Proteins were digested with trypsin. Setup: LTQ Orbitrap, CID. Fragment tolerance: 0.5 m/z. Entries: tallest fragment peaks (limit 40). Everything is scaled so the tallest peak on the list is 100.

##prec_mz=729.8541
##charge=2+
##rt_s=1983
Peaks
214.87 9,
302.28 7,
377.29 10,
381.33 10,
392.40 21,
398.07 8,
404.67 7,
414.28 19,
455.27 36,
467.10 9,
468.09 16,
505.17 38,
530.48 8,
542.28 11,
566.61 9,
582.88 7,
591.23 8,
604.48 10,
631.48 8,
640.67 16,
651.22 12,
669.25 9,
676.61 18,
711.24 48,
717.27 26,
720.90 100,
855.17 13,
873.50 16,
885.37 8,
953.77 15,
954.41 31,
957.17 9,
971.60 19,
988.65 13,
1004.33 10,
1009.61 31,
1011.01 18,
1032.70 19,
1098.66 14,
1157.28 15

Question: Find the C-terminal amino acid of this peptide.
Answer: That is lysine (K).

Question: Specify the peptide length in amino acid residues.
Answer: 14 amino acid residues.

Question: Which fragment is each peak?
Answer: y3 +TEK at 377.29, y5 +GA at 505.17, y7 +IV at 717.27, y10 +SAE at 1004.33, b4 at 455.27, b5 +S at 542.28, b8 +AEI at 855.17, b9 +V at 954.41, p-H2O++ at 720.90

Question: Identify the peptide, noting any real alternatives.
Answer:
1. (pyro)-QEDVSAEIVGATEK (prob. 99%)

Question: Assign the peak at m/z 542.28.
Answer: The ion observed at m/z 542.28 is b5. It represents the first 5 residues (QEDVS), charge 1+.

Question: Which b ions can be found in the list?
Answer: b4, b5, b8 and b9.

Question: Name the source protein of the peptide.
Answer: ATP synthase subunit b (atpF_2, A0A1F2PGY2, Acetobacterium wieringae), residues 45 to 58.

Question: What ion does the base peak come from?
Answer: The signal at m/z 720.90 is annotated p-H2O++: the whole peptide after loss of water.